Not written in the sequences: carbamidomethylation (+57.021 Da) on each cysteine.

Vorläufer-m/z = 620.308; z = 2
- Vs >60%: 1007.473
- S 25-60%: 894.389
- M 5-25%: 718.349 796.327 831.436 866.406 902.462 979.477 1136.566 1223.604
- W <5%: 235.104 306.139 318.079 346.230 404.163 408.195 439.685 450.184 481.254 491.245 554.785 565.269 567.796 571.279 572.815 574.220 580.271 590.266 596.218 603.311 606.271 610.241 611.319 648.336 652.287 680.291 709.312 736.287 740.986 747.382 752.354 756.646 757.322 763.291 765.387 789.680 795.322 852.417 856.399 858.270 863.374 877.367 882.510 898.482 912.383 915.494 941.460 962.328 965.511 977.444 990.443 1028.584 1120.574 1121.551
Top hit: NAIEHDDVLIT
P(correct): 0.99
Mods: none | Elemental formula: C53H86N14O20 | Calculated mass: 1238.6143 Da | Intensity explained: 51% | Bonds covered: 6 of 10 | Cleavage: one end was not made by the enzyme | Stretches of unproven order: N1-I3, E4-H5, I10-T11
Fragment assignments: 346.230 (y3); 941.460 (y8); 565.269 (b5); 680.291 (b6); 795.322 (b7); 894.389 (b8); 1007.473 (b9); 877.367 (b8-NH3); 990.443 (b9-NH3); 979.477 (a9)

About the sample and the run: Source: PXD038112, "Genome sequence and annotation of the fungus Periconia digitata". Sample: Periconia digitata. Recorded for this sample: strain: Y3 (CNCM I-4278); material: mycelium. Protease: trypsin. Instrument | timsTOF Pro.